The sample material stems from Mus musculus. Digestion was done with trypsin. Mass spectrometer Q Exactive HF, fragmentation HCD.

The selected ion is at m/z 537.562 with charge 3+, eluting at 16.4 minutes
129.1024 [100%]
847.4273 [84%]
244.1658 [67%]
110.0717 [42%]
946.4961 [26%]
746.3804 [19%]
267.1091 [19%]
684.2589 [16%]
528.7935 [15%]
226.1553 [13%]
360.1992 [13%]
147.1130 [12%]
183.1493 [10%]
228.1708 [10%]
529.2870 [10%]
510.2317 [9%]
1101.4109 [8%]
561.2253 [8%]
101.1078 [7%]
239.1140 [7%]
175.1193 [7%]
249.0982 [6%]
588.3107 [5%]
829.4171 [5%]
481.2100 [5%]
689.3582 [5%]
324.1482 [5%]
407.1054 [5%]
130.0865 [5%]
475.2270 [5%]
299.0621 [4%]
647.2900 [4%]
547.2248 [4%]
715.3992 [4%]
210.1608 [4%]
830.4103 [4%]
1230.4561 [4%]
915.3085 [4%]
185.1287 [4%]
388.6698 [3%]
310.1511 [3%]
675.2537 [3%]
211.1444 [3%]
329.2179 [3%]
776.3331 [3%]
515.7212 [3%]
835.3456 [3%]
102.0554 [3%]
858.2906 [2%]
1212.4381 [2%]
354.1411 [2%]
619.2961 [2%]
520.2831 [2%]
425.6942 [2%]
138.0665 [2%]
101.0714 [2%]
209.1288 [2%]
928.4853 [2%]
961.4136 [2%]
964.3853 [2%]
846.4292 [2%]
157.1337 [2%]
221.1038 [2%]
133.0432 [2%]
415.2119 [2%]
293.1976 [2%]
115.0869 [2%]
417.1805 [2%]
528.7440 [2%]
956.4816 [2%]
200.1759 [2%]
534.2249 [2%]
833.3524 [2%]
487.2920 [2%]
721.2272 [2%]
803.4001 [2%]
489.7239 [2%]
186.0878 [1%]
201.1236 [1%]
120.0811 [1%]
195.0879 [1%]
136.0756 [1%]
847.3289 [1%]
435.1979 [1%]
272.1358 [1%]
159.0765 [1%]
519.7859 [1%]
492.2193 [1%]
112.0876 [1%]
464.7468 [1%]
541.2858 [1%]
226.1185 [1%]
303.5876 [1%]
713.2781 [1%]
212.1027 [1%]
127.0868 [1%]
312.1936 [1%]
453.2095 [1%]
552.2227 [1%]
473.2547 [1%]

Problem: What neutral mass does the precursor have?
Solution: With 1.00728 as the proton mass, (m/z − 1.00728) × 3 = 1609.664 Da.

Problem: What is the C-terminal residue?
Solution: K = lysine.

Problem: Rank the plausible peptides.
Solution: HESVGHEGQC(+57.02)MDPK [high]

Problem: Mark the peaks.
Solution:
m/z 129.10: y1-H2O
m/z 244.17: y2
m/z 110.07: Imm-H
m/z 267.11: b2
m/z 684.26: b12++
m/z 226.16: y2-H2O
m/z 147.11: y1
m/z 510.23: b5
m/z 561.23: b10++
m/z 101.11: Imm-K
m/z 239.11: a2
m/z 249.10: b2-H2O
m/z 481.21: b9++
m/z 324.15: b6++
m/z 407.11: int. C(+57.02)MD
m/z 130.09: y1-NH3
m/z 647.29: b6
m/z 388.67: b7++
m/z 675.25: b12-H2O++
m/z 776.33: b7
m/z 835.35: y7
m/z 102.06: Imm-E
m/z 354.14: b3
m/z 619.30: a6
m/z 101.07: Imm-Q
m/z 961.41: b9
m/z 964.39: y8
m/z 133.04: Imm-C(cam)
m/z 417.18: b8++
m/z 833.35: b8
m/z 435.20: b4-H2O
m/z 492.22: b5-H2O
m/z 453.21: b4
m/z 552.22: b10-H2O++
Probably mixed in: KVTGTLDANR, charge 2, m/z 537.80; its peaks: y1 175.12, b2 228.17, b3 329.22, y3 360.20, y4 475.23, y5 588.31, y6 689.36, b7 715.40, y7 746.38, y8 847.43, y9 946.50